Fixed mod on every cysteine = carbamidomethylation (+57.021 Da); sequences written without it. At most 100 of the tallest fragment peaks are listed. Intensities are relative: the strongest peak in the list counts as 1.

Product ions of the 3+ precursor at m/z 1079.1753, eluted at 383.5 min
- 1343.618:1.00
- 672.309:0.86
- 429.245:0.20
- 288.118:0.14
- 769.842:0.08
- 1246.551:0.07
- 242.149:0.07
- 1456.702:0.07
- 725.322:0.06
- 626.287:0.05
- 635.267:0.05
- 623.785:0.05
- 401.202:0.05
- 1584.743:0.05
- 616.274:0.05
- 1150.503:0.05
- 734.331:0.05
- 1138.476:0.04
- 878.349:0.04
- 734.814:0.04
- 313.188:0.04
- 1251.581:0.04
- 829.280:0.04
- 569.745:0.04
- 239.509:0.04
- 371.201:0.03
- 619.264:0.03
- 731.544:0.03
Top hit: LANNGYTM(ox)QEISEALQLPPSLANEWCNR [0.90]
Chemical formula: C138H215N39O47S2 | Theoretical neutral mass: 3234.5074 Da | Mass error: -1.0 ppm | Explained intensity: 80% | Cleavages seen: 9 of 27 | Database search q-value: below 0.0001 | Observed mass: 3234.504 Da | Order not fixed by the main ion series: L1-T7, M8-E10, S12-L15, P19-A22, N23-E24, W25-R28
Peaks accounted for:
m/z 242.15: int(LQ)
m/z 288.12: int(SEA)
m/z 313.19: int(ALQ)
m/z 401.20: int(ISEA)
m/z 616.27: b6-17
m/z 623.79: y10(2+)
m/z 635.27: y4
m/z 672.31: y11(2+)
m/z 734.33: b7
m/z 878.35: y6
m/z 1138.48: b10
m/z 1246.55: y10
m/z 1251.58: b11
m/z 1343.62: y11
m/z 1456.70: y12
m/z 1584.74: y13

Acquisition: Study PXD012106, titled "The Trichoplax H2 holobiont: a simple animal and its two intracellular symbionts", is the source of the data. The sample was obtained from Trichoplax sp. H2. Sample details: material: whole animals. Digestion of the proteins employed trypsin. Run on Q Exactive, fragmented with HCD.